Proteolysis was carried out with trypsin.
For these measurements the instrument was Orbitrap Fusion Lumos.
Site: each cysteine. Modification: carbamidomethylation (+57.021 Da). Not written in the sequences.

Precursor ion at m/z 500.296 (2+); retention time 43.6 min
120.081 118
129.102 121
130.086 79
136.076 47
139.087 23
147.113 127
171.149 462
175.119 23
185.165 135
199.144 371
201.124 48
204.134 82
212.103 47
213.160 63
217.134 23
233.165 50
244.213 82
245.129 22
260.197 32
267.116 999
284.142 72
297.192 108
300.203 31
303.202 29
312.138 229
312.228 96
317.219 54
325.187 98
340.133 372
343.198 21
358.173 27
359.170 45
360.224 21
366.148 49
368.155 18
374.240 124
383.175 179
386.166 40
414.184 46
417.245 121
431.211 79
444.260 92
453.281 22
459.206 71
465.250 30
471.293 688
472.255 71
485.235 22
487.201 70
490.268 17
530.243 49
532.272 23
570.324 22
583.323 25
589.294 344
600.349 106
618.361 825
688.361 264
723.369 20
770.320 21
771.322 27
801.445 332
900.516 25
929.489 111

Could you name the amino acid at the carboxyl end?
That is lysine (K).

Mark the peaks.
| m/z | ion |
|---|---|
| 147.113 | y1+ +K |
| 204.134 | y2+ +G |
| 303.202 | y3+ +V |
| 360.224 | y4+ +G |
| 417.245 | y5+ +G |
| 532.272 | y6+ +D |
| 589.294 | y7+ +G |
| 688.361 | y8+ +V |
| 801.445 | y9+ +L |
| 900.516 | y10+ +V |
| 199.144 | b2+ +VV |
| 312.228 | b3+ +L |
| 129.102 | y1-H2O+ |
| 130.086 | y1-NH3+ |
| 343.198 | y4-NH3+ |
| 171.149 | a2+ |

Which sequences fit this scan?
VVLVGDGGVGK
Match confidence: almost certain, 99%
Close rivals: none

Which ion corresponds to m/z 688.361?
The annotation at m/z 688.361 is y8+, which stands for the last 8 residues (VGDGGVGK), charge 1+.

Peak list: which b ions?
b2 and b3.

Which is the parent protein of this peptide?
small monomeric GTPase (EHI_124520, B1N354), residues 13 to 23.

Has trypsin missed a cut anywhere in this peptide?
It has none.